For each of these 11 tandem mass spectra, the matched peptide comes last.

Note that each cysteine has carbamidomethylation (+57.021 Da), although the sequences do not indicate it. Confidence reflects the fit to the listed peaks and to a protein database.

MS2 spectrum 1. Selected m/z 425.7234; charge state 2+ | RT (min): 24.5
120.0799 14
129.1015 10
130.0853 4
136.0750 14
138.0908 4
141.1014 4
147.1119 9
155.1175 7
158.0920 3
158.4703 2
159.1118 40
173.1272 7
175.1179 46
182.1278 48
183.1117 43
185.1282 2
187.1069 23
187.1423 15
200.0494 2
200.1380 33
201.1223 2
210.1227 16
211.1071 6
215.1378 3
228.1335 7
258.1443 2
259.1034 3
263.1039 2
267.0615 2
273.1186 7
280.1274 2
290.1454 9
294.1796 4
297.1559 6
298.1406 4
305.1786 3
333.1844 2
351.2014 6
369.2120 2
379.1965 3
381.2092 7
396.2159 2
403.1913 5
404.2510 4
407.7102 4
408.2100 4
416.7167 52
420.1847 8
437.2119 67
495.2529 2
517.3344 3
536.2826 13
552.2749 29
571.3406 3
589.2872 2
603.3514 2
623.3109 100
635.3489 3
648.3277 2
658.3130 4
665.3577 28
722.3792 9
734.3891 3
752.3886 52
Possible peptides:
1) QVSVFDR, probability 99%
Modifications: none; Calculated monoisotopic mass: 849.4345 Da
Marked peaks: 175.12 = y1 | 290.15 = y2 | 437.21 = y3 | 536.28 = y4 | 623.31 = y5 | 722.38 = y6 | 228.13 = b2 | 158.09 = y1-NH3 | 273.12 = y2-NH3 | 420.18 = y3-NH3 | 210.12 = b2-H2O | 211.11 = b2-NH3 | 297.16 = b3-H2O | 298.14 = b3-NH3 | 658.31 = b6-H2O | 200.14 = a2 | 416.72 = prec-H2O^2+ | 159.11 = VS-CO internal | 187.11 = VS internal | 120.08 = immonium F

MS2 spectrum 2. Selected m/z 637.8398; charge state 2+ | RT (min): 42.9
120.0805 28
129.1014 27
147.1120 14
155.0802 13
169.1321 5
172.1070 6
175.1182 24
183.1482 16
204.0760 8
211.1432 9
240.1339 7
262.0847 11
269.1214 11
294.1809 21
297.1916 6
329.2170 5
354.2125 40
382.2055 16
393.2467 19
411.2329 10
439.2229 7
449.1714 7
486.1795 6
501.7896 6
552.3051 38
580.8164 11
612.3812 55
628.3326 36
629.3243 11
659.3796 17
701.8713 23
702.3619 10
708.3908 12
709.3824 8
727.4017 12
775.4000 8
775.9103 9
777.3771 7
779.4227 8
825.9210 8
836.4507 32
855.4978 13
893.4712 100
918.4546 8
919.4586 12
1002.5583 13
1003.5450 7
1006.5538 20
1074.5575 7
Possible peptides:
1) GGGPLGGAESVVFK, probability 99%
Modifications: none; Calculated monoisotopic mass: 1273.6667 Da
Marked peaks: 147.11 = y1 | 294.18 = y2 | 393.25 = y3 | 708.39 = y6 | 779.42 = y7 | 836.45 = y8 | 893.47 = y9 | 1006.55 = y10 | 552.31 = y11^2+ | 580.82 = y12^2+ | 269.12 = b4 | 382.21 = b5 | 439.22 = b6 | 129.10 = y1-H2O | 354.21 = a5 | 411.23 = a6 | 629.32 = prec-NH3^2+ | 155.08 = GP internal | 183.15 = PL-CO internal | 211.14 = PL internal | 120.08 = immonium F

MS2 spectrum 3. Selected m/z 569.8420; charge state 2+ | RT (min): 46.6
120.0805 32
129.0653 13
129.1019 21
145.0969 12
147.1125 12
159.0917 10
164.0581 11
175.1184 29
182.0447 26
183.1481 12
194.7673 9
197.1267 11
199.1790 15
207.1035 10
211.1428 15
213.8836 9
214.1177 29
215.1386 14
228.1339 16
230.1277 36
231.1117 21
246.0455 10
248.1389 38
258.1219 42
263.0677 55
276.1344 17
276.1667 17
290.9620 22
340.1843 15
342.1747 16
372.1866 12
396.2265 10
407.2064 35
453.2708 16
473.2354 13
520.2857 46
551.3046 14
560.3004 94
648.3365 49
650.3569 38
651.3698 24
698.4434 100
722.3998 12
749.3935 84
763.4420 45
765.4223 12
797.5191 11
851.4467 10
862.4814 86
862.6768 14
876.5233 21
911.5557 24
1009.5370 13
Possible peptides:
1) GAVNVPLELVK, probability 90%
Modifications: none; Calculated monoisotopic mass: 1137.6758 Da
Marked peaks: 147.11 = y1 | 698.44 = y6 | 797.52 = y7 | 911.56 = y8 | 129.07 = b2 | 228.13 = b3 | 342.17 = b4 | 129.10 = y1-H2O | 520.29 = b6-H2O

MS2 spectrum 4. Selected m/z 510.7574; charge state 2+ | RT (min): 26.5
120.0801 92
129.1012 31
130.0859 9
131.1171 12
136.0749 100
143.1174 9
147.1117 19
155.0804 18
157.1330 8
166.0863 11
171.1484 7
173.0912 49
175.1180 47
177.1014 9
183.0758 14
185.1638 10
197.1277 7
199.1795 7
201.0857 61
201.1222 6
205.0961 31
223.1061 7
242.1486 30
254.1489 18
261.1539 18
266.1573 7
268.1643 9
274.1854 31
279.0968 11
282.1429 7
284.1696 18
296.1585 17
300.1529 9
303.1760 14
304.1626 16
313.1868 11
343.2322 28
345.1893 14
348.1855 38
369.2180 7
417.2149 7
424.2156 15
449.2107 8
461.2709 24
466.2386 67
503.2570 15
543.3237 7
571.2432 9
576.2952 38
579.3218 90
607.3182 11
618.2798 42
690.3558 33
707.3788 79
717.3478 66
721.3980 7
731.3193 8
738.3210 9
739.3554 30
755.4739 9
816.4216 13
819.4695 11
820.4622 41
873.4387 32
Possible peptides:
1) FGVVDNDVR, probability 99%
Modifications: none; Calculated monoisotopic mass: 1019.5036 Da
Marked peaks: 175.12 = y1 | 274.19 = y2 | 503.26 = y4 | 618.28 = y5 | 717.35 = y6 | 816.42 = y7 | 873.44 = y8 | 205.10 = b2 | 304.16 = b3 | 177.10 = a2 | 120.08 = immonium F

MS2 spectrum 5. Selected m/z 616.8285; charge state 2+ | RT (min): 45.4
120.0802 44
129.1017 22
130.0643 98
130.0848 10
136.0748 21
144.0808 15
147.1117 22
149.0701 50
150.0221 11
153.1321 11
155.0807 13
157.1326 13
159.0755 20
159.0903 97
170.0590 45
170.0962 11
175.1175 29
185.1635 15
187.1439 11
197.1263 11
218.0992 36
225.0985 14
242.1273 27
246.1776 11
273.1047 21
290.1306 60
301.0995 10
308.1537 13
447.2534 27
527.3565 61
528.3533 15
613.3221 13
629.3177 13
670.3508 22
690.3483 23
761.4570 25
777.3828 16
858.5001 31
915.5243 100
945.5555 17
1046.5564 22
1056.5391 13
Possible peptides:
1) WMGPYAPAIVK, probability 99%
Modifications: none; Calculated monoisotopic mass: 1231.6424 Da
Marked peaks: 147.11 = y1 | 246.18 = y2 | 527.36 = y5 | 761.46 = y7 | 858.50 = y8 | 915.52 = y9 | 1046.56 = y10 | 129.10 = y1-H2O | 130.08 = y1-NH3 | 290.13 = a2 | 136.07 = immonium Y | 159.09 = immonium W

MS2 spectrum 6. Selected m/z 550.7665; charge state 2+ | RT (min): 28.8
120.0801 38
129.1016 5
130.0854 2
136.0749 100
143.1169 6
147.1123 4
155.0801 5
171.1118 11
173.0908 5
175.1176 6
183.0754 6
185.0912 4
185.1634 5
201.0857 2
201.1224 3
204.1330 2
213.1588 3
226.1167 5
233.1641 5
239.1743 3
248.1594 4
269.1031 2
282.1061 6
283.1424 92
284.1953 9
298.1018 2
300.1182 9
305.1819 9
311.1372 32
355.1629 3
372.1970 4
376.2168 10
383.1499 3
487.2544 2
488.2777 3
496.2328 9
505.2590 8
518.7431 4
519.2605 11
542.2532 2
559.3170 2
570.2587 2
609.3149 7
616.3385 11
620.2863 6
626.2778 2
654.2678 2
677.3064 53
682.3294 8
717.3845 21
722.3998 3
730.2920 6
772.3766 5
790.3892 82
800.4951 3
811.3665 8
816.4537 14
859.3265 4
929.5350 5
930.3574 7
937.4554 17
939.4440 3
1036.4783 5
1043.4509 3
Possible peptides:
1) YFLGDEAGTK, probability 99%
Modifications: none; Calculated monoisotopic mass: 1099.5186 Da
Marked peaks: 147.11 = y1 | 248.16 = y2 | 305.18 = y3 | 376.22 = y4 | 505.26 = y5 | 620.29 = y6 | 677.31 = y7 | 790.39 = y8 | 937.46 = y9 | 311.14 = b2 | 129.10 = y1-H2O | 130.09 = y1-NH3 | 772.38 = y8-H2O | 283.14 = a2 | 542.25 = prec-NH3^2+ | 143.12 = LG-CO internal | 171.11 = LG internal | 173.09 = EA-CO internal | 183.08 = EA-H2O internal | 201.09 = EA internal | 120.08 = immonium F | 136.07 = immonium Y

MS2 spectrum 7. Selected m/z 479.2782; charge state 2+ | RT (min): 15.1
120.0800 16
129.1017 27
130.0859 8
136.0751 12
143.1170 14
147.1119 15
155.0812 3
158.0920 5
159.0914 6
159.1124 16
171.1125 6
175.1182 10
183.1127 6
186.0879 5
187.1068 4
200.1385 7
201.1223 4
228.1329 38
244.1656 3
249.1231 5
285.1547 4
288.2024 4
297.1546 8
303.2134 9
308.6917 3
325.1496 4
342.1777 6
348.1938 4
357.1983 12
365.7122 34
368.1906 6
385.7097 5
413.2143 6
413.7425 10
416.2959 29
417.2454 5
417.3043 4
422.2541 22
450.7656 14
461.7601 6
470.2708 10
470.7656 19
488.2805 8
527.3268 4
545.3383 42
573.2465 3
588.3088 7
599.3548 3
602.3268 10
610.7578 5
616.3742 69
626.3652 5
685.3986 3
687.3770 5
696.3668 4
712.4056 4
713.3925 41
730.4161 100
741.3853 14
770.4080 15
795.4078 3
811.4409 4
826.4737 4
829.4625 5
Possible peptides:
1) GGLNAELRK, probability 99%
Modifications: none; Calculated monoisotopic mass: 956.5403 Da
Marked peaks: 147.11 = y1 | 303.21 = y2 | 416.30 = y3 | 545.34 = y4 | 616.37 = y5 | 308.69 = y5^2+ | 730.42 = y6 | 365.71 = y6^2+ | 422.25 = y7^2+ | 450.77 = y8^2+ | 228.13 = b3 | 342.18 = b4 | 413.21 = b5 | 811.44 = b8 | 129.10 = y1-H2O | 130.09 = y1-NH3 | 527.33 = y4-H2O | 599.35 = y5-NH3 | 712.41 = y6-H2O | 713.39 = y6-NH3 | 357.20 = y6-NH3^2+ | 826.47 = y7-NH3 | 413.74 = y7-NH3^2+ | 325.15 = b4-NH3 | 200.14 = a3 | 470.27 = prec-H2O^2+ | 470.77 = prec-NH3^2+ | 143.12 = GL-CO internal | 158.09 = NA-CO internal | 171.11 = GL internal | 186.09 = NA internal | 285.15 = GLN internal

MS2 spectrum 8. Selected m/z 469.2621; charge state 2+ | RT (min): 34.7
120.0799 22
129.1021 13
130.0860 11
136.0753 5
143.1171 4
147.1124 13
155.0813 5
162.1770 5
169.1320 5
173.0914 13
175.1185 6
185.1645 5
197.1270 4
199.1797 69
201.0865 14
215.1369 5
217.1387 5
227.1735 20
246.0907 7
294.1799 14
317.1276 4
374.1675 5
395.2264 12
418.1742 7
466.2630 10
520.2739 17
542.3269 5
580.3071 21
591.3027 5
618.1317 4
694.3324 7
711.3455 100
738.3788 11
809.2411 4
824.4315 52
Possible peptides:
1) ILMNATFK, probability 99%
Modifications: none; Calculated monoisotopic mass: 936.5103 Da
Marked peaks: 147.11 = y1 | 294.18 = y2 | 395.23 = y3 | 466.26 = y4 | 580.31 = y5 | 711.35 = y6 | 824.43 = y7 | 227.17 = b2 | 129.10 = y1-H2O | 130.09 = y1-NH3 | 199.18 = a2 | 155.08 = AT-H2O internal | 173.09 = AT internal | 246.09 = MN internal | 317.13 = MNA internal | 418.17 = MNAT internal | 120.08 = immonium F

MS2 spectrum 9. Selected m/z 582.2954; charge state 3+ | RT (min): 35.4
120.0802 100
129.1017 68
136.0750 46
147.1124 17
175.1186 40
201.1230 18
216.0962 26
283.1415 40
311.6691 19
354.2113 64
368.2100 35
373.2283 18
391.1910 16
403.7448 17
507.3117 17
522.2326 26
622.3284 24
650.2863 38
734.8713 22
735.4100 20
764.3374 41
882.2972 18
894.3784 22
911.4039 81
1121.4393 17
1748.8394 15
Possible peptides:
1) HKLQDIVFNQMSER, probability 98%
Modifications: none; Calculated monoisotopic mass: 1743.8726 Da
Marked peaks: 175.12 = y1 | 391.19 = y3 | 522.23 = y4 | 650.29 = y5 | 764.34 = y6 | 911.40 = y7 | 507.31 = b4 | 622.33 = b5 | 311.67 = b5^2+ | 735.41 = b6 | 368.21 = b6^2+ | 894.38 = y7-NH3 | 120.08 = immonium F

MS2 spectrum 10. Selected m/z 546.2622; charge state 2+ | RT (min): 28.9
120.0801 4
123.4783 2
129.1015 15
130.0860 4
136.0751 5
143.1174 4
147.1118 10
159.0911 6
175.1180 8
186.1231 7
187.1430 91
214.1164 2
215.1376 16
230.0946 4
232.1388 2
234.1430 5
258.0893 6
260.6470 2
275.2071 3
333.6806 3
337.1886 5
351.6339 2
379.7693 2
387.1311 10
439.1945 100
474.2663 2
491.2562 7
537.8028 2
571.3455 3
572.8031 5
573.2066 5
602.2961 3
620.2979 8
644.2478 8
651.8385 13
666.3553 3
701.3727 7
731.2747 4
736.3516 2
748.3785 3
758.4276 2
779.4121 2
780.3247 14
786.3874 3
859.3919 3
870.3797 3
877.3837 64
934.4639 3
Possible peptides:
1) TLPCEWASK, probability 99%
Modifications: only the fixed ones; Calculated monoisotopic mass: 1090.5117 Da
Marked peaks: 147.11 = y1 | 234.14 = y2 | 491.26 = y4 | 620.30 = y5 | 780.32 = y6 | 877.38 = y7 | 439.19 = y7^2+ | 215.14 = b2 | 129.10 = y1-H2O | 130.09 = y1-NH3 | 602.30 = y5-H2O | 187.14 = a2 | 230.09 = PC-CO internal | 258.09 = PC internal | 387.13 = PCE internal | 573.21 = PCEW internal | 644.25 = PCEWA internal | 731.27 = PCEWAS internal | 159.09 = immonium W

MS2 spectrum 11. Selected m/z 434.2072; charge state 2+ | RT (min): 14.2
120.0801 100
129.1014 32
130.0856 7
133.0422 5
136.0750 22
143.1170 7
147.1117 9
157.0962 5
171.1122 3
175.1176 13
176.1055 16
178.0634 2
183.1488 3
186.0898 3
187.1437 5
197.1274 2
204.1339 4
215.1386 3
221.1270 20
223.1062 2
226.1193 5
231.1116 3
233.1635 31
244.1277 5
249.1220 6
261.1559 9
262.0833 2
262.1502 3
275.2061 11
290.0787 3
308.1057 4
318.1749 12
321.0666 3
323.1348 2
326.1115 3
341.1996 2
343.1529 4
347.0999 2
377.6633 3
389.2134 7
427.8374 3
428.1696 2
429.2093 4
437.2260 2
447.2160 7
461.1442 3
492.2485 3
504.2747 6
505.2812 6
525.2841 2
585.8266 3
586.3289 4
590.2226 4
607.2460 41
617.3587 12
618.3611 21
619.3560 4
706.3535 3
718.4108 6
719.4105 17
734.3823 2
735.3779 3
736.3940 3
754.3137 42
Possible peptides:
1) IFCEGNK, probability 99%
Modifications: only the fixed ones; Calculated monoisotopic mass: 866.3956 Da
Marked peaks: 147.11 = y1 | 318.17 = y3 | 447.22 = y4 | 754.31 = y6 | 377.66 = y6^2+ | 261.16 = b2 | 607.25 = b5 | 129.10 = y1-H2O | 130.09 = y1-NH3 | 244.13 = y2-NH3 | 429.21 = y4-H2O | 590.22 = y5-NH3 | 233.16 = a2 | 262.08 = CE-CO internal | 290.08 = CE internal | 308.11 = FC internal | 347.10 = CEG internal | 461.14 = CEGN internal | 120.08 = immonium F | 133.04 = immonium C(cam)

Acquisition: organism=Caenorhabditis elegans. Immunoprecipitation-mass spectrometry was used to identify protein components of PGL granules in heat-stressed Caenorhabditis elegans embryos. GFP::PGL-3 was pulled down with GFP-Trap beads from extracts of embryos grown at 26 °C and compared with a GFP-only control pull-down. Recorded for this sample: material: embryos; treatment: heat stress (26 °C); extract: GFP-Trap immunoprecipitation. The sample was digested using trypsin. Setup: Orbitrap Exploris 480, HCD.